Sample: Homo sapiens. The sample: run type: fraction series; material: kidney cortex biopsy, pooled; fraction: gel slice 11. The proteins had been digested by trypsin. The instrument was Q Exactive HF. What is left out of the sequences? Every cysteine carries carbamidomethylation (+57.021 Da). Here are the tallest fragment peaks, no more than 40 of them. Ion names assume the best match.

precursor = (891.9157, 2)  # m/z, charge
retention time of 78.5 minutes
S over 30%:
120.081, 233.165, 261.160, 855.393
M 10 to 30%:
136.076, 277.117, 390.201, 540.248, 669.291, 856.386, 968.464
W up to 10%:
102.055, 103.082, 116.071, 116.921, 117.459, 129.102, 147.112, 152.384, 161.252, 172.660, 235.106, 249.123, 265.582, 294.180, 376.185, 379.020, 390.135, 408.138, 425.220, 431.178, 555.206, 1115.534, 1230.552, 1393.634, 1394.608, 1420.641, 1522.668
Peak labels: 147.112 [y1] | 294.180 [y2] | 425.220 [y3] | 540.248 [y4] | 669.291 [y5] | 855.393 [y7] | 968.464 [y8] | 1115.534 [y9] | 1230.552 [y10] | 1393.634 [y11] | 1522.668 [y12] | 261.160 [b2] | 390.201 [b3] | 129.102 [y1-H2O] | 233.165 [a2] | 249.123 [int. FE-CO] | 277.117 [int. FE] | 376.185 [int. DFL] | 408.138 [int. EYD] | 431.178 [int. SVED] | 555.206 [int. FEYD] | 102.055 [imm E] | 120.081 [imm F] | 136.076 [imm Y]
Peptide call: IFEYDFLSVEDMFK
Confidence: high
Could also be: none in contention
Modified residues: none; Theoretical neutral mass: 1781.8222 Da; Explained intensity: 87%; Cleavages seen: 11 of 13; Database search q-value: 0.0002; From protein: Peroxisomal acyl-coenzyme A oxidase 3 (ACOX3, O15254); Protein positions: 85-98; Neutral mass: 1781.817 Da